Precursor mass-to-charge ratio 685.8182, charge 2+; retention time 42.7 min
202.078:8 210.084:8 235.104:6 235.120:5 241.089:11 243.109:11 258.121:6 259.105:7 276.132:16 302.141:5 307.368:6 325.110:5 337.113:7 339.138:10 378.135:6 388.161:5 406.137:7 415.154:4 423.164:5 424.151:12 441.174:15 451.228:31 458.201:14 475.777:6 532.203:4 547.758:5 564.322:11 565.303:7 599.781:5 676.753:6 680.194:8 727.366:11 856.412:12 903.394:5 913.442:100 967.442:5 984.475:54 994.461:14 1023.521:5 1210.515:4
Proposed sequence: GSNQAGEYIFER 0.99
Calculated mass: 1369.6262 Da; Precursor mass error: -3.2 ppm; Bond coverage: 7 of 11; From protein: Methylmalonate-semialdehyde/malonate-semialdehyde dehydrogenase [acylating], mitochondrial (Aldh6a1, Q02253); Position in protein: 261-272; Organism: Rattus norvegicus
Identified fragments: 241.089 [b_3-H2O] | 243.109 [internal-NQ] | 259.105 [b_3] | 441.174 [b_5-NH3] | 451.228 [y_3] | 458.201 [b_5] | 547.758 [y_9-H2O(2+)] | 564.322 [y_4] | 727.366 [y_5] | 856.412 [y_6] | 903.394 [b_9-NH3] | 913.442 [y_7] | 967.442 [y_8-NH3] | 984.475 [y_8]

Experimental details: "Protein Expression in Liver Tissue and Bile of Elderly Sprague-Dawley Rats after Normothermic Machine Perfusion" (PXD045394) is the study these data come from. The sample was prepared from Rattus norvegicus. Conditions of this sample: strain: Sprague-Dawley; material: liver tissue. Peptides were produced with trypsin as the protease. Source instrument: impact II.